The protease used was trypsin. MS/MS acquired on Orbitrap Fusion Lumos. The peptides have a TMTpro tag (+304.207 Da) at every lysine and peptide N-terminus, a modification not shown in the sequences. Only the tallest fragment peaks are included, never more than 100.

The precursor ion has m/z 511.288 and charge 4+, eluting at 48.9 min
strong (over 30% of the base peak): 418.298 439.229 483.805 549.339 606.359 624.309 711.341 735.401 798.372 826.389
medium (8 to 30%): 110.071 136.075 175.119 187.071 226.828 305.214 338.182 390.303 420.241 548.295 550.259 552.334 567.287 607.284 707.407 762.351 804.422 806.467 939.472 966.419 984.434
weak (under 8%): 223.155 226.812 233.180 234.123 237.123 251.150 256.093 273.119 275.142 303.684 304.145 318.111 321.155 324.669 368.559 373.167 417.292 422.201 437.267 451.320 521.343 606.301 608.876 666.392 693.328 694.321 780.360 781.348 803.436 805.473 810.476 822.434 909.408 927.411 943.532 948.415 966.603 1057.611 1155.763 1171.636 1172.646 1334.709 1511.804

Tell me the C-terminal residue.
R, that is, arginine.

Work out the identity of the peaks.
[(175.12, "y1"), (966.60, "y5"), (483.81, "y5^2"), (552.33, "y6^2"), (368.56, "y6^3"), (608.88, "y7^2"), (666.39, "y8^2"), (420.24, "b1"), (548.30, "b2"), (826.39, "b4"), (939.47, "b5"), (803.44, "y10-NH3^2"), (110.07, "immonium H"), (136.08, "immonium Y"), (305.21, "whole tag")]

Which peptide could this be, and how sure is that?
DQYDLHPVYKR
Confidence in the match: 85%
Runners-up: DQYDLHPVKYR (prob. 10%)
Two adjacent residues could be the other way round.
Probably mixed in: LMGESSGQTYR [z=3] - y2 338.18, y3 439.23, b2 549.34, y4 567.29, b3 606.36, y5 624.31, y6 711.34, b4 735.40, y7 798.37, b5 822.43, y8 927.41, y9 984.43